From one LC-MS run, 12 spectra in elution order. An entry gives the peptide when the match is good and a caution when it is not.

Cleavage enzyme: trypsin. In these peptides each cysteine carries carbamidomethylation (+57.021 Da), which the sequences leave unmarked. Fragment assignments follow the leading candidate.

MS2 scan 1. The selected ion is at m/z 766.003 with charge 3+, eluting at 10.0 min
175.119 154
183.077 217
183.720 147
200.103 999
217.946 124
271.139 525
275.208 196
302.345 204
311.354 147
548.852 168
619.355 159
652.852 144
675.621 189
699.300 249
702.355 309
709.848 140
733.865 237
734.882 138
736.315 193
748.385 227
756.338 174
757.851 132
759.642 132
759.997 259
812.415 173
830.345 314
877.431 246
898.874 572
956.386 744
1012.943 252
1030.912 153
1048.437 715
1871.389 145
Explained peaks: b2 at 200.103, y15++ at 956.386, y17++ at 1048.437, y14++ at 898.874, b3 at 271.139, y13++ at 830.345, p-NH3+++ at 759.997, y16++ at 1012.943, y17+++ at 699.300, y7 at 877.431, y6 at 748.385, b2-NH3 at 183.077, y16+++ at 675.621, y5 at 619.355, y1 at 175.119
Top candidate: AQALDHSCSCCKEEKTSQR isolated at M+1 [99%]

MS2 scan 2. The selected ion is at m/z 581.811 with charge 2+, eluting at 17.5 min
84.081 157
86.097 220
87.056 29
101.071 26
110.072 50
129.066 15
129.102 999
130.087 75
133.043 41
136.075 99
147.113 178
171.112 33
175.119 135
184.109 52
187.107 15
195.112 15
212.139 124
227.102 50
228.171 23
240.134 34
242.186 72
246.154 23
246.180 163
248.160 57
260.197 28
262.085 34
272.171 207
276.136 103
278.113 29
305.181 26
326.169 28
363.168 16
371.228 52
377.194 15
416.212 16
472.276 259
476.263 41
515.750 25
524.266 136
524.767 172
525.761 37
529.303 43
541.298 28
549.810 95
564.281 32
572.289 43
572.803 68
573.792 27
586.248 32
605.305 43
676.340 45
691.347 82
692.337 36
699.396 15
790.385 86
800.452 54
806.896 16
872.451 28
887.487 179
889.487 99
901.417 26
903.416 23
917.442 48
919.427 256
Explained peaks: y8 at 919.427, imm(L/I) at 86.097, y9++ 13C at 524.767, imm(K-NH3) at 84.081, y9++ at 524.266, y1 at 175.119, y7 at 790.385, b2 at 242.186, b3 at 371.228, y6 at 676.340, p-NH3++ at 572.289, y5 at 605.305, y4 at 476.263, imm(N) at 87.056, y8-H2O at 901.417, y9-NH3++ at 515.750, y2 at 246.154, y3 at 377.194
Top candidate: IKENAEVMAR isolated at M+2 [99%]

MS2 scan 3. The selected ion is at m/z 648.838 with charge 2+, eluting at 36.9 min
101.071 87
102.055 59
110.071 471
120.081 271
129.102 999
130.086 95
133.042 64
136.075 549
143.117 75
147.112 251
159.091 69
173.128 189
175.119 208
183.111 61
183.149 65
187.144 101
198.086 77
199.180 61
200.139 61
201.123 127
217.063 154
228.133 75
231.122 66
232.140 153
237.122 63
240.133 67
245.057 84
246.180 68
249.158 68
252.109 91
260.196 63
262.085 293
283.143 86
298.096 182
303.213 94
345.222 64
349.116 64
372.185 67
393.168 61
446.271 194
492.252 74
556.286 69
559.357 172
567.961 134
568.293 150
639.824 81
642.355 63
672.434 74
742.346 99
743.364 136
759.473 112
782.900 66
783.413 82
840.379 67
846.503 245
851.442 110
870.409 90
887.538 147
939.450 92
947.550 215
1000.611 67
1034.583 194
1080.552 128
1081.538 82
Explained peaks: b2 at 262.085, y8 at 846.503, y9 at 947.550, y1 at 175.119, y10 at 1034.583, y4 at 446.271, y5 at 559.357, y2 at 232.140, y7 at 759.473, b2-NH3 at 245.057, p-NH3++ at 639.824, b2-CH4SO at 198.086, y6 at 672.434, b3 at 349.116, y3 at 345.222
Top candidate: M(+15.99)NSTSSIITIGR isolated at M+1 [99%]

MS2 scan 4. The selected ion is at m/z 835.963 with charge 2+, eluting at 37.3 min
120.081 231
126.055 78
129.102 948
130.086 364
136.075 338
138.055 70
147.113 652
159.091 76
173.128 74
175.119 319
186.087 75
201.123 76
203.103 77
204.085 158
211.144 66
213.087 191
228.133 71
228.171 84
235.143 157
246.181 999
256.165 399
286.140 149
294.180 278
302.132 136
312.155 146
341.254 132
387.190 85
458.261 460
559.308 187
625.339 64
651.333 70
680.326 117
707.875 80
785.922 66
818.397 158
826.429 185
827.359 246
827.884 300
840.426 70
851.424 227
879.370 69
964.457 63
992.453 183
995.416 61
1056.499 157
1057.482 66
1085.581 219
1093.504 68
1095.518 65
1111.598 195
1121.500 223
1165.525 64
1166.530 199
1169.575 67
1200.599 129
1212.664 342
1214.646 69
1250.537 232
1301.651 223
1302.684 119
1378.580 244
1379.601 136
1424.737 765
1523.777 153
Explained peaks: y2 at 246.181, a2 at 129.102, b13 at 1424.737, y1 at 147.113, y4 at 458.261, b3 at 256.165, y1-NH3 at 130.086, b11 at 1212.664, y11 at 1301.651, y9 at 1085.581, b10 at 1111.598, internal PD at 213.087, y5 at 559.308, b14 at 1523.777, internal PDV at 312.155, y10 at 1200.599, a3 at 228.171, y12++ at 707.875, y11++ at 651.333, y14++ at 785.922
Top candidate: VGVITDIRQETPDVK isolated at M+1 [99%]

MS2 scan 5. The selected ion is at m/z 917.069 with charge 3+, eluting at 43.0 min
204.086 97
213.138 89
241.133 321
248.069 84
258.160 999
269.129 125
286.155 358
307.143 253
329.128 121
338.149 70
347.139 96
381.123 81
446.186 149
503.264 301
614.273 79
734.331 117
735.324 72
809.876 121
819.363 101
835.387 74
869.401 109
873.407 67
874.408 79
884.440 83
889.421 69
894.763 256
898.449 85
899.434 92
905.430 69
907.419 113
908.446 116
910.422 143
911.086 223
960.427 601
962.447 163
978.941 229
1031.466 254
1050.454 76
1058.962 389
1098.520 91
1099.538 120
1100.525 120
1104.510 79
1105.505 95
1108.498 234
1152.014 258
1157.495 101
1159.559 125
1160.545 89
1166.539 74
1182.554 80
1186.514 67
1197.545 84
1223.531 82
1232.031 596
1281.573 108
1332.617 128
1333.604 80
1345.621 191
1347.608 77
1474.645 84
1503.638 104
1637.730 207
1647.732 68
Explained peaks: a2 at 258.160, y8 at 960.427, y21++ at 1232.031, y18++ at 1058.962, b2 at 286.155, y4 at 503.264, y20++ at 1152.014, y9 at 1031.466, y2 at 307.143, y19++ at 1108.498, y17++ at 978.941, y14 at 1637.730, y12 at 1345.621, b3 at 446.186, y10 at 1159.559, internal ACP at 329.128, y6 at 734.331, y22++ at 1281.573, y14++ at 819.363, internal VCS at 347.139, internal CS at 248.069, internal CGY at 381.123, b5-H2O at 614.273, y18-NH3++ at 1050.454
Top candidate: WVCSVCGYVYEGEKAPEACPVCK isolated at M+1 [99%]

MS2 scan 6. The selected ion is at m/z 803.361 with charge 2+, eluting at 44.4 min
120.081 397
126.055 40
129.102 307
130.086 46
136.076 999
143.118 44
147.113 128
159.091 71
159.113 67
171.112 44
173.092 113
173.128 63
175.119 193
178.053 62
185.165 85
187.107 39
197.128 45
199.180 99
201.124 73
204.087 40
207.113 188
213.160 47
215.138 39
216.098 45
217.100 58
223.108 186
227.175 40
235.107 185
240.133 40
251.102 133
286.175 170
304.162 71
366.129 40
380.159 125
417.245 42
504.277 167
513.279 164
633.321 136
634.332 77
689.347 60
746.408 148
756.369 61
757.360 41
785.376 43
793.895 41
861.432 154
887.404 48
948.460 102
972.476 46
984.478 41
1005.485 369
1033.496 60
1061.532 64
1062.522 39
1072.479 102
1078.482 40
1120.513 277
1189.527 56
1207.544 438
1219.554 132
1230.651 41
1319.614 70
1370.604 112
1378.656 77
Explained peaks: imm(Y) at 136.076, y11 at 1207.544, imm(F) at 120.081, y9 at 1005.485, y10 at 1120.513, y1 at 175.119, a2 at 207.113, internal SY-CO at 223.108, b2 at 235.107, y4 at 504.277, y7 at 861.432, y6 at 746.408, y5 at 633.321, internal SY at 251.102, b3-H2O at 380.159, y12 at 1370.604, y8 at 948.460, internal SI at 201.124, y2 at 304.162, internal SI-CO at 173.128, b2-H2O at 217.100, y11-H2O at 1189.527, y3 at 417.245, internal YSD at 366.129
Top candidate: FSYSDGSDLESIER isolated at M+1 [99%]

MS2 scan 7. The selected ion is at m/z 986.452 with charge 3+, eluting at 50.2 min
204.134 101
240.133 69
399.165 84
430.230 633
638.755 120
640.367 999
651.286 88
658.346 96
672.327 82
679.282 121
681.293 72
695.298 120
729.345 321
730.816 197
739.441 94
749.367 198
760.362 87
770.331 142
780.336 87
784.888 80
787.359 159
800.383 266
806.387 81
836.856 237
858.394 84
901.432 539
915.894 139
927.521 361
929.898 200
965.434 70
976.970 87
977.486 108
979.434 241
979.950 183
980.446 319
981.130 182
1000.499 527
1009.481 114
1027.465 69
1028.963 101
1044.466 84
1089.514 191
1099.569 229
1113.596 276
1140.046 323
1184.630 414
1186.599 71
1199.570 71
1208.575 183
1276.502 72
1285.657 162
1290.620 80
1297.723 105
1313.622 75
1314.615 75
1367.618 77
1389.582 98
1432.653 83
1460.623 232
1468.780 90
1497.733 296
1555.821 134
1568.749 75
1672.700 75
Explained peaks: none
Top candidate: no peptide assigned

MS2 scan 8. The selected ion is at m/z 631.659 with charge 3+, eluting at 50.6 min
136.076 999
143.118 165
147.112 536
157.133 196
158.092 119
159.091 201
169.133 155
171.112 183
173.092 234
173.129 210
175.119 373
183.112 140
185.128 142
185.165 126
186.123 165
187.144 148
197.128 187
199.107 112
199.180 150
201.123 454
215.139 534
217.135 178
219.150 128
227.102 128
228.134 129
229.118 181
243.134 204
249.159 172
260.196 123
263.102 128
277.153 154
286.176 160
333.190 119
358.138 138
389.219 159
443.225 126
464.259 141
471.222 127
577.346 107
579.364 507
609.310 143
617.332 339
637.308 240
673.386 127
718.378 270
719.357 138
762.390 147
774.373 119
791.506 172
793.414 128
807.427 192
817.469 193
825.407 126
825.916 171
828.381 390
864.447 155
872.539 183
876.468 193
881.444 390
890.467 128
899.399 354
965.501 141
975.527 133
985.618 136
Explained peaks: y1 at 147.112, b7 at 828.381, imm(W) at 159.091, y7 at 864.447, y8 at 965.501, y6 at 793.414, y2 at 333.190
Top candidate: RQPTDTEVTALEFAWK isolated at M+1 [60%]; else other [40%]

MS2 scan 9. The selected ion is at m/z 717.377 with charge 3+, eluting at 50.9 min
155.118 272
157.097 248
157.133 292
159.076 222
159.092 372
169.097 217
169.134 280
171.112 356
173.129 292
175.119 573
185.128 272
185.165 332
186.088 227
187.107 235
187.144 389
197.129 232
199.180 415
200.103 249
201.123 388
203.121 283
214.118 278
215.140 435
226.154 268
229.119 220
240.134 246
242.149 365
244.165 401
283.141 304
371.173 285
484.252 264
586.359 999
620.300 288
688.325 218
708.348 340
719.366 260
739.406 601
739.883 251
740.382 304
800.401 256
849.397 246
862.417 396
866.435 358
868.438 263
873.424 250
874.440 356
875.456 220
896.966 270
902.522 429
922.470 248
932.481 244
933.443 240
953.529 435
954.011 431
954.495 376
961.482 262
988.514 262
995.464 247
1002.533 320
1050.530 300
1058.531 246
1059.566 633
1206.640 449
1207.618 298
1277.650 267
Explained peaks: y5 at 586.359, y10 at 1059.566, b9 at 739.406, y11 at 1206.640, y9 at 1002.533, y14++ at 740.382, b3 at 214.118, y12 at 1277.650, b6 at 484.252, b2 at 157.097, internal GGA at 186.088
Top candidate: VGGAQAIAAMAFGTESVPKVDK isolated at M+3 [90%]

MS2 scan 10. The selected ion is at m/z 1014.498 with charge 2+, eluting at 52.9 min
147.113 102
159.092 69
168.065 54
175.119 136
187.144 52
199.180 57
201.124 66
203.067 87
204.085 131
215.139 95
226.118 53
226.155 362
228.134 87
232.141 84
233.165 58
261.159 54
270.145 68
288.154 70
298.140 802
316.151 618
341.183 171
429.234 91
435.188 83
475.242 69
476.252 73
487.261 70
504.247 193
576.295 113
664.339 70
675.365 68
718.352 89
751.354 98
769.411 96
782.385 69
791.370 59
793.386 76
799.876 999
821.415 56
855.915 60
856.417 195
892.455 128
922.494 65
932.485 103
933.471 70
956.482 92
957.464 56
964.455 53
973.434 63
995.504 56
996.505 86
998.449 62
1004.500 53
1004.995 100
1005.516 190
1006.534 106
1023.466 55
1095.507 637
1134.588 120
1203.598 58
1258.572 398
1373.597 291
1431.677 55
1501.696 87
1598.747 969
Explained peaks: y13++ at 799.876, y13 at 1598.747, b3-H2O at 298.140, y9 at 1095.507, b3 at 316.151, y10 at 1258.572, internal PK at 226.155, y11 at 1373.597, y14++ at 856.417, internal PKDY at 504.247, internal PKD at 341.183, y1 at 175.119, y5 at 576.295, b8 at 932.485, p-H2O++ at 1004.995, y12++ at 751.354, b7 at 769.411, y16++ at 956.482, b4 at 429.234, y12 at 1501.696, b2 at 203.067, y2 at 232.141, a3 at 288.154, imm(W) at 159.092, y4 at 475.242, y6 at 675.365, internal SL at 201.124, y8 at 998.449, y13-NH3++ at 791.370
Top candidate: DSLLPKDYPCYVTGWGR isolated at M+1 [90%]

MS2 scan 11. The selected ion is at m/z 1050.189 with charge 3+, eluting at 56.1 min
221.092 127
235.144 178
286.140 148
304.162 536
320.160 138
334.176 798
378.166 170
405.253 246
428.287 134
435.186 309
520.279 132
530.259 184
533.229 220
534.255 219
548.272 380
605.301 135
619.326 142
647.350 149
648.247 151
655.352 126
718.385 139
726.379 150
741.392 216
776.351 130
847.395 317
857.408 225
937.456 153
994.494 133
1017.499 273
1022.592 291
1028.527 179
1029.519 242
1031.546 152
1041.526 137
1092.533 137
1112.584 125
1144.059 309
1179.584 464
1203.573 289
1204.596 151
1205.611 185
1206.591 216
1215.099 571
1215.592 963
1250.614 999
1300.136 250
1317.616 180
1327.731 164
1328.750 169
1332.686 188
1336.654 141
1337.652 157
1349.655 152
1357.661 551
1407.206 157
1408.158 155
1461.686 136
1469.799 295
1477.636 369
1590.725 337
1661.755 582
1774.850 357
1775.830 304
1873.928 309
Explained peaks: y24++ at 1250.614, y23++ 13C at 1215.592, b3 at 334.176, y15 at 1661.755, y23++ at 1215.099, y26++ at 1357.661, y2 at 304.162, y22++ at 1179.584, b5 at 548.272, y13 at 1477.636, y16 at 1774.850, y14 at 1590.725, y7 at 847.395, internal GYVD at 435.186, y21++ at 1144.059, y17 at 1873.928, y11 at 1203.573, y9 at 1017.499, y25++ at 1300.136, y19++ at 1029.519, y4 at 533.229, y23-NH3++ at 1206.591, b5-H2O at 530.259, y12 at 1317.616, internal YVD at 378.166, y27++ at 1407.206, y17++ at 937.456, y5 at 648.247, b6 at 647.350, internal DVA at 286.140, b7 at 718.385, internal GYV at 320.160, a5 at 520.279, y6 at 776.351, internal GY at 221.092
Top candidate: IGYVDVAAANDAIVIALCNGEGIAKDNDER isolated at M+2 [99%]

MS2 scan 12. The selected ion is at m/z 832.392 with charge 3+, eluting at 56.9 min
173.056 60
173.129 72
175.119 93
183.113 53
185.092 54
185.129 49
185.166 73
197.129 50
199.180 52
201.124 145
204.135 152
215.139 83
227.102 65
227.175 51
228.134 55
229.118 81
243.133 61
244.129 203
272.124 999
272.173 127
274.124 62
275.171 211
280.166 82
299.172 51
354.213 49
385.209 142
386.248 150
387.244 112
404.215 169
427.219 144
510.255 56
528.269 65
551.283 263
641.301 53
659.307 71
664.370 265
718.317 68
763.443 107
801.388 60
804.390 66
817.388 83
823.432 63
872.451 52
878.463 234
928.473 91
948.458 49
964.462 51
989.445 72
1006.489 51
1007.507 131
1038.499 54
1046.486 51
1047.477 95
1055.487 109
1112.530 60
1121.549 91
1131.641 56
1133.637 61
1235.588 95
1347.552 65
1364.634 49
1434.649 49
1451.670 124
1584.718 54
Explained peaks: b3 at 272.124, y6 at 664.370, y5 at 551.283, y8 at 878.463, y3 at 275.171, a3 at 244.129, y4 at 404.215, y2 at 204.135, internal SL at 201.124, internal PSLE at 427.219, b4 at 385.209, y9 at 1007.507, y13 at 1451.670, y19++ at 1055.487, y7 at 763.443, y11 at 1235.588, y10 at 1121.549, internal LE-CO at 215.139, internal SL-CO at 173.129, internal PSLETM at 659.307, internal PSLET at 528.269, internal LE at 243.133, b2 at 173.056, b11-H2O at 1112.530, internal PS at 185.092, internal SL-H2O at 183.113, y19-H2O++ at 1046.486, y12 at 1364.634, y13-NH3 at 1434.649
Top candidate: DGVIPSLETMSENNEDVLFEAGK isolated at M+1 [99%]